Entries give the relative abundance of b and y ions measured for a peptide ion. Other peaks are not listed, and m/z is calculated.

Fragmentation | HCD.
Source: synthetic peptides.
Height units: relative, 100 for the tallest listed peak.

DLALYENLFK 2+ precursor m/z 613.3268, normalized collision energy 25
147.113 6 y1
229.118 91 b2
294.181 9 y2
300.155 100 b3
407.211 4 y6²⁺
407.265 2 y3
413.239 17 b4
463.753 5 y7²⁺
499.271 6 y8²⁺
521.308 8 y4
576.303 3 b5
650.351 24 y5
813.414 100 y6
926.498 59 y7
932.472 2 b8
997.535 66 y8

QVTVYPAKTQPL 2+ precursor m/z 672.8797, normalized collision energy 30
132.102 34 y1
228.134 29 b2
229.155 100 y2
329.182 20 b3
428.250 7 b4
586.356 8 y5
591.314 6 b5
607.332 8 b11²⁺
754.446 94 y7
917.509 44 y8
1016.578 9 y9
1116.605 13 b10
1117.625 40 y10

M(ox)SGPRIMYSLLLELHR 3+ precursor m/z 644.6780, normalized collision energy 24
175.119 17 y1
312.178 17 y2
334.198 17 y5²⁺
390.740 25 y6²⁺
425.262 25 y3
447.282 17 y7²⁺
476.723 17 b8²⁺
520.239 42 b9²⁺
554.305 83 y4
576.781 33 b10²⁺
633.323 50 b11²⁺
667.389 100 y5
689.865 17 b12²⁺
754.386 17 b13²⁺
780.473 50 y6
879.458 8 b15²⁺
1039.470 25 b9
1152.554 33 b10
1265.638 8 b11

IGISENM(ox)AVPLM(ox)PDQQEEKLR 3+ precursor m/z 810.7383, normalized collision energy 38
171.113 16 b2
175.119 25 y1
284.197 3 b3
288.203 10 y2
371.229 3 b4
416.298 20 y3
465.754 2 y7²⁺
500.271 3 b5
523.267 5 y8²⁺
545.341 16 y4
571.794 18 y9²⁺
614.314 7 b6
645.311 5 y10²⁺
674.383 15 y5
750.380 11 y12²⁺
761.350 7 b7
799.914 2 y13²⁺
802.442 15 y6
832.387 9 b8
930.500 47 y7
1028.508 5 b10
1045.527 14 y8
1141.592 2 b11
1142.580 100 y9
1289.615 4 y10
1402.699 1 y11
1499.752 8 y12

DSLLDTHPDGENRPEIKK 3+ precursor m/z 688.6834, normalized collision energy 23
147.113 25 y1
316.150 38 b3
429.234 12 b4
442.769 12 y7²⁺
535.801 25 y9²⁺
641.841 62 y11²⁺
710.371 38 y12²⁺
760.894 62 y13²⁺
818.408 100 y14²⁺
874.950 75 y15²⁺
959.469 50 b17²⁺